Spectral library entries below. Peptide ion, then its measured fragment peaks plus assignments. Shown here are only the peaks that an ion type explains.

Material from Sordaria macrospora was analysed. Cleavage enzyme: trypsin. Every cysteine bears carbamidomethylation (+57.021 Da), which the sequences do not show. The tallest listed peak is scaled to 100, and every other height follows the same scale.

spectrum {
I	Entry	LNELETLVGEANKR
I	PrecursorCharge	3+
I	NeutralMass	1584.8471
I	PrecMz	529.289
m/z (Th), int, assignment
175.1186, 10, y_1
187.0711, 2, internal-GE
187.1437, 9, internal-TL-CO
197.1282, 4, internal-TL-H2O
200.1389, 4, a_2
211.1071, 14, b_2-NH3
213.0866, 7, internal-ET-H2O
215.1386, 17, internal-TL
216.0977, 4, internal-NE-CO
225.1226, 2, internal-EL-H2O
226.0812, 2, internal-NE-H2O
228.1336, 19, b_2
231.0968, 4, internal-ET
243.1329, 8, internal-EL
244.0921, 13, internal-NE
326.1695, 16, internal-LET-H2O
337.6805, 2, y_6++
340.1506, 8, b_3-NH3
344.1805, 8, internal-LET
357.1767, 14, b_3
387.2150, 5, y_7++
417.2552, 2, y_3
443.7579, 2, y_8++
486.2172, 1, internal-NELE
488.2930, 15, y_4
494.2810, 4, y_9++
549.7965, 2, y_10-H2O++
558.8041, 7, y_10++
599.2994, 1, b_5
615.3435, 4, y_11++
617.3389, 8, y_5
657.3333, 1, y_6-NH3
670.8596, 2, y_12-H2O++
674.3573, 100, y_6
679.8668, 2, y_12++
682.3360, 3, b_6-H2O
683.3170, 2, b_6-NH3
773.4254, 63, y_7
796.4038, 10, b_7-NH3
886.5118, 18, y_8
987.5625, 23, y_9
1116.5952, 16, y_10
}
Assignment confidence: 99%